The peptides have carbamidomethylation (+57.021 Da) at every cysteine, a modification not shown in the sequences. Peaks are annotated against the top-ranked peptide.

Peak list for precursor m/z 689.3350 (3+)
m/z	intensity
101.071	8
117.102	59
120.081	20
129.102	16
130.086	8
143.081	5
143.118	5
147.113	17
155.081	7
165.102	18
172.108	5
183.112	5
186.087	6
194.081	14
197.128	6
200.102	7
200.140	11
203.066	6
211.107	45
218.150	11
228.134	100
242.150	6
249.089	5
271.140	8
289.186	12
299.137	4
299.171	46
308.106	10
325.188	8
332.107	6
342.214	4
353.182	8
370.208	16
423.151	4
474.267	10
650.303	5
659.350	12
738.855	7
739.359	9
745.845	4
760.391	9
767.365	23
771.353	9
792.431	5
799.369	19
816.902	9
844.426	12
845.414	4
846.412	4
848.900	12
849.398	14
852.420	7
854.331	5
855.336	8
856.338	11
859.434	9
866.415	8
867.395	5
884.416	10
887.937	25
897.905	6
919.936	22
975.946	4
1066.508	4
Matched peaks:
y1 +K	147.113
y2 +A	218.150
y3 +A	289.186
y5 +GQ	474.267
y7 +GQ	659.350
y9 +GQ	844.426
y16++	799.369
y17++ +V	848.900
y18++ +A	884.416
y19++ +A	919.936
b2 +VQ	228.134
b3 +A	299.171
b4 +A	370.208
y1-H2O	129.102
y1-NH3	130.086
y16-CH4SO++	767.365
y17-CH4SO++	816.902
y18-CH4SO++	852.420
y19-CH4SO++	887.937
b2-NH3	211.107
b4-NH3	353.182
a2	200.140
a4	342.214
int(AA)	143.081
int(GP)	155.081
int(QA-CO)	172.108
int(GQ)	186.087
int(QA)	200.102
int(AAV)	242.150
int(M(ox)T)	249.089
int(QAA)	271.140
int(AVGP)	325.188
imm. Q	101.071
y17++ iso1	849.398
Top hit: VQAAVGPM(ox)TESLGQGQGQAAK with a sodium ion in place of a proton (+21.982 Da) (unlocalised)
Reliability: 0.85
Other candidates: VQAAVGP(ox)MTESLGQGQGQAAK and a sodium ion in place of a proton (+21.982 Da), position not fixed by the fragments (confidence 0.05)
The fragments leave the site open.
Protein: Apolipoprotein A-II (LOC106605687, A0A1S3RYP1)
Position in protein: 93-113
Species: Salmo salar

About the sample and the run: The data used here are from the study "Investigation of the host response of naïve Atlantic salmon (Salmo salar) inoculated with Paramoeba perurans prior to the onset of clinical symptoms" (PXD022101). Biological source: Salmo salar. Sample details: material: blood serum. The proteins underwent trypsin digestion. Instrument used: Q Exactive. Fragmentation used: HCD.